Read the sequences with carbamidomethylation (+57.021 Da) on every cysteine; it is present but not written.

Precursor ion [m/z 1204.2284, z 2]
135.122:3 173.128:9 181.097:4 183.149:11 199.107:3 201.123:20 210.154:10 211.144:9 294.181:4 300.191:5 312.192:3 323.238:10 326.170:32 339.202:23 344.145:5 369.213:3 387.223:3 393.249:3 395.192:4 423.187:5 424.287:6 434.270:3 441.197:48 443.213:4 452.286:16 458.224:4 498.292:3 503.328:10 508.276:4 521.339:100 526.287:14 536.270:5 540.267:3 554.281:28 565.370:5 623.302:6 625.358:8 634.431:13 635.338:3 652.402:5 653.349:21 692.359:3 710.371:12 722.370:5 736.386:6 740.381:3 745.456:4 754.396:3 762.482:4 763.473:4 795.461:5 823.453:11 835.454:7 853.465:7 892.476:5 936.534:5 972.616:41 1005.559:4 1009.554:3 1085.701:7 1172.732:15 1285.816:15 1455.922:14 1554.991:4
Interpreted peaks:
y_1-H2O	135.122
a_2	173.128
int PT-H2O	181.097
int PL-CO	183.149
int PT	199.107
b_2	201.123
y_2	210.154
int PL	211.144
int IPT-H2O	294.181
b_3	300.191
int IPT	312.192
y_3	323.238
int PLD	326.170
int PLQ	339.202
int LDD	344.145
int PTLG	369.213
y_4	424.287
int PLDD	441.197
int DDLV	443.213
int LPLQ	452.286
y_5-H2O	503.328
y_5	521.339
int PLDDL	554.281
b_6	625.358
int PLDDLV	653.349
b_7-H2O	722.370
b_7	740.381
y_7-NH3	745.456
y_7	762.482
b_8-H2O	835.454
b_8	853.465
y_9	972.616
b_10	1009.554
y_10	1085.701
y_11	1172.732
y_12	1285.816
y_14	1455.922
y_15	1554.991
Call: SLVPLDDLVGIISLPLQIPTLGK(+6.02) (0.99)
Modifications: a heavy SILAC label on K23
Elemental formula: C106[13C]6H193N25O32
Mass error: -0.9 ppm
Explained intensity: 79%
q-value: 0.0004
Neutral mass: 2406.442 Da
Stretches of unproven order: S1-L2, P4-D6, P15-L16, Q17-I18, G22-K23

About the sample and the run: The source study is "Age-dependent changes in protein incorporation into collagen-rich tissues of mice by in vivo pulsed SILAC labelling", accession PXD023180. Biological source: Mus musculus. Sample details: treatment: pulsed SILAC heavy lysine diet. Protein digestion was performed with trypsin. The data were collected using HCD fragmentation.